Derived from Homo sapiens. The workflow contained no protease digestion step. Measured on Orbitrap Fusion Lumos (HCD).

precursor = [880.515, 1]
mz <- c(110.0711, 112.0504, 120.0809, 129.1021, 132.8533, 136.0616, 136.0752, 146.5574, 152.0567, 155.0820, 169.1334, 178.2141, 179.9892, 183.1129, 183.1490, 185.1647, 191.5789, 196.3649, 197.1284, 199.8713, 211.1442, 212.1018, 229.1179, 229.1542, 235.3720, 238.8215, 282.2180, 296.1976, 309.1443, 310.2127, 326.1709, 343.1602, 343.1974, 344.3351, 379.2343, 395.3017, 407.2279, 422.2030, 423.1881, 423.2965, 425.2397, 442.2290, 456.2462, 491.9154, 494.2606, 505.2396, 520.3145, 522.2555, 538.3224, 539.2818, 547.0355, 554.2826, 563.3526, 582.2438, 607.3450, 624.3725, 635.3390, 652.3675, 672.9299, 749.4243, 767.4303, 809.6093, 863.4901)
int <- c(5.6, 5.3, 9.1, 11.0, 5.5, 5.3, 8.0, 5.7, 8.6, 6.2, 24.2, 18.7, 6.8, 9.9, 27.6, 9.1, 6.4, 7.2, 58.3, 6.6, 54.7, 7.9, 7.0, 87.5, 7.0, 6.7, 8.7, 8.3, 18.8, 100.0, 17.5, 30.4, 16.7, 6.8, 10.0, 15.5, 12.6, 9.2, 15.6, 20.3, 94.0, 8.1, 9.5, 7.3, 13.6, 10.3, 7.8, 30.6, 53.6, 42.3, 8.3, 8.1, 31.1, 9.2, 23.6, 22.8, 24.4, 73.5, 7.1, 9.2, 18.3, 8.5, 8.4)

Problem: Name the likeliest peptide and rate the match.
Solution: LPVLDNPL
Assignment confidence: almost certain, 99%

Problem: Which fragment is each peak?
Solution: 229.1542 [y2], 343.1974 [y3], 767.4303 [y7], 211.1442 [b2], 310.2127 [b3], 423.2965 [b4], 538.3224 [b5], 652.3675 [b6], 749.4243 [b7], 554.2826 [y5-NH3], 520.3145 [b5-H2O], 635.3390 [b6-NH3], 183.1490 [a2], 282.2180 [a3], 395.3017 [a4], 624.3725 [a6], 863.4901 [precursor-NH3], 169.1334 [int. PV-CO], 197.1284 [int. PV], 212.1018 [int. NP], 229.1179 [int. LD], 343.1602 [int. LDN], 425.2397 [int. PVLD], 442.2290 [int. VLDN], 539.2818 [int. PVLDN]

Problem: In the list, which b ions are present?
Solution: b2, b3, b4, b5, b6 and b7.

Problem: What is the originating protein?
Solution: Protein transport protein Sec24C (SEC24C, P53992), residues 1021 to 1028.

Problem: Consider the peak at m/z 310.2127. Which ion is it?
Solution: Peak m/z 310.2127 -> b3: the first 3 residues (LPV), charge 1+.

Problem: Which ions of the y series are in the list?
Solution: y2, y3 and y7.